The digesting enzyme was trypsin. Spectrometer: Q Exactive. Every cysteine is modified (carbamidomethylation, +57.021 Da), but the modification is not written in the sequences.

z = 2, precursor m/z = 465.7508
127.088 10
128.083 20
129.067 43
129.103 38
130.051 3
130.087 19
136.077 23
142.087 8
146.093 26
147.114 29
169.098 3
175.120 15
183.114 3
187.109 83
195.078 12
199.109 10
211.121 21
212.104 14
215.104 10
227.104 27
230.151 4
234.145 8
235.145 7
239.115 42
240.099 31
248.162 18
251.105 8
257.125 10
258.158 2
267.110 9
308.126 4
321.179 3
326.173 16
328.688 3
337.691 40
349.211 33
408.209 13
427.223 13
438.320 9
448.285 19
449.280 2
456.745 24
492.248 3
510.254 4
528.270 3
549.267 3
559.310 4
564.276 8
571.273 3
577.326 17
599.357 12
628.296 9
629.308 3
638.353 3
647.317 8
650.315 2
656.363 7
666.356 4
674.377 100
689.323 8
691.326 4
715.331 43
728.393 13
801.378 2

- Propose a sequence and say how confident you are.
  {"QQPEVTTK": 0.99}

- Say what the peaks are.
  147.114 → y1
248.162 → y2
349.211 → y3
448.285 → y4
577.326 → y5
674.377 → y6
337.691 → y6(2+)
257.125 → b2
129.103 → y1-18
130.087 → y1-17
230.151 → y2-18
559.310 → y5-18
656.363 → y6-18
328.688 → y6-18(2+)
239.115 → b2-18
240.099 → b2-17
564.276 → b5-18
456.745 → parent-18(2+)
199.109 → internal PE-28
227.104 → internal PE
326.173 → internal PEV
427.223 → internal PEVT
528.270 → internal PEVTT

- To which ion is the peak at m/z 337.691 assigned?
  The peak at m/z 337.691 is y6(2+): the last 6 residues (PEVTTK), charge 2+.

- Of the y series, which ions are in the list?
  y1, y2, y3, y4, y5 and y6.